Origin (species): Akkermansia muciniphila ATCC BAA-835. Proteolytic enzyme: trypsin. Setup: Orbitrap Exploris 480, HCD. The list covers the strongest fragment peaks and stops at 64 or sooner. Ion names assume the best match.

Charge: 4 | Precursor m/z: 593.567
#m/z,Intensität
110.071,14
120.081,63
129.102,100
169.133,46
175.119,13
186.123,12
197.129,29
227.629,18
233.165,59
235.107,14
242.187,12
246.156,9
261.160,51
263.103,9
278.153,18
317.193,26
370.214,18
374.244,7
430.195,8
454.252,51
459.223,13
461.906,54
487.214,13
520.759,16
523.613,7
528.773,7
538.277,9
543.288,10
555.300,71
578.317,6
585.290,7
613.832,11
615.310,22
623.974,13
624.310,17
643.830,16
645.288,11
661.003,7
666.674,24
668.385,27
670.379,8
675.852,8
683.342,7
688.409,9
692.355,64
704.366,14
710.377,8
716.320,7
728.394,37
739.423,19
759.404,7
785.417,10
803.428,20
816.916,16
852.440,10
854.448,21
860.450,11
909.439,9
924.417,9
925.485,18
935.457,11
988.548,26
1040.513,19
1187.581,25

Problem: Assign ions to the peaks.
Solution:
- 175.119: y1
- 246.156: y2
- 317.193: y3
- 454.252: y4
- 227.629: y4++
- 555.300: y5
- 278.153: y5++
- 668.385: y6
- 739.423: y7
- 370.214: y7++
- 854.448: y8
- 925.485: y9
- 1040.513: y10
- 520.759: y10++
- 1187.581: y11
- 643.830: y12++
- 692.355: y13++
- 461.906: y13+++
- 523.613: y15+++
- 935.457: y18++
- 623.974: y18+++
- 666.674: y19+++
- 704.366: y20+++
- 261.160: b2
- 374.244: b3
- 688.409: b6
- 803.428: b7
- 860.450: b8
- 988.548: b9
- 759.404: b14++
- 816.916: b15++
- 852.440: b16++
- 538.277: y5-NH3
- 585.290: y11-H2O++
- 683.342: y13-H2O++
- 785.417: b7-H2O
- 233.165: a2
- 169.133: PV-CO internal
- 186.123: KG internal
- 197.129: PV internal
- 235.107: FD-CO internal
- 242.187: IK internal
- 263.103: FD internal
- 430.195: KGED internal
- 459.223: PVFD internal
- 645.288: PVFDAD internal
- 110.071: imm. H
- 120.081: imm. F
- 624.310: y18+++ isotope

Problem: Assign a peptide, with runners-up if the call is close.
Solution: FLIKGEDGKPVFDADALTHAAR
Match probability: 0.99

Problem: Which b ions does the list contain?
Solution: b2, b3, b6, b7, b8, b9, b14, b15 and b16.

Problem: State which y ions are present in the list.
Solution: y1, y2, y3, y4, y5, y6, y7, y8, y9, y10, y11, y12, y13, y15, y18, y19 and y20.

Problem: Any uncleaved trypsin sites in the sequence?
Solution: Count: 1. Location: after K4.